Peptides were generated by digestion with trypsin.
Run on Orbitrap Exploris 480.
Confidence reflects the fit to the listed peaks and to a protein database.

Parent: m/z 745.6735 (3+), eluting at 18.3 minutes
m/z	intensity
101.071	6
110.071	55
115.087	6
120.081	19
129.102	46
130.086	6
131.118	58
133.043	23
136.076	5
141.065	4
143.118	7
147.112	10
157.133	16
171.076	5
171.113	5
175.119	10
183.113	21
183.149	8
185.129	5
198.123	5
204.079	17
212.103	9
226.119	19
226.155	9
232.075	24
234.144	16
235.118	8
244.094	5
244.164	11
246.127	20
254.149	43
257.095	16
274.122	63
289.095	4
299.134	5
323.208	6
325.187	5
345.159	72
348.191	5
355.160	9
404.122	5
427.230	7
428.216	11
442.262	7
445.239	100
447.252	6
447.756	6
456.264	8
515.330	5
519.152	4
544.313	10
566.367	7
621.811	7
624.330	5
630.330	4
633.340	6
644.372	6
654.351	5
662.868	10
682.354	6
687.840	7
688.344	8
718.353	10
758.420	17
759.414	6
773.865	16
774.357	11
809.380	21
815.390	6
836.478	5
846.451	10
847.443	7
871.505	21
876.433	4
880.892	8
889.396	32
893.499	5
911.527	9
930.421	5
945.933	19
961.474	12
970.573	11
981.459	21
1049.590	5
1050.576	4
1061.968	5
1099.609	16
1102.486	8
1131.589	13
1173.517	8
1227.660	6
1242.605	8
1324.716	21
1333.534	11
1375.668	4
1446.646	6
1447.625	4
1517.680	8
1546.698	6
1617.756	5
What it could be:
#1 LC(+57.02)ALC(+57.02)AGDDQGLDKC(+71.04)VPNSK [0.90]
Calculated mass: 2234.0130 Da | Mass error: -6.4 ppm | Bonds covered: 16 of 19 | Residues whose order the peaks leave open: L1-C2, G7-D8, G11-L12
Labelled peaks: 101.071 [imm(Q)], 129.102 [y1-H2O], 130.086 [y1-NH3], 133.043 [imm(C(cam))], 147.112 [y1], 234.144 [y2], 244.094 [internal AGD], 246.127 [a2], 274.122 [b2], 289.095 [internal C(+57.02)AG], 299.134 [internal PNS], 345.159 [b3], 348.191 [y3], 404.122 [internal C(+57.02)AGD], 427.230 [y4-H2O], 428.216 [y4-NH3], 445.239 [y4], 544.313 [y5], 621.811 [y11-NH3^2], 630.330 [y11^2], 687.840 [y12^2], 688.344 [y12^2 isotope], 718.353 [y6], 773.865 [y14^2], 809.380 [y15^2], 846.451 [y7], 880.892 [y16-NH3^2], 889.396 [y16^2], 945.933 [y17^2], 961.474 [y8], 981.459 [y18^2], 1131.589 [y10], 1242.605 [y11-NH3], 1517.680 [b14], 1546.698 [y14], 1617.756 [y15]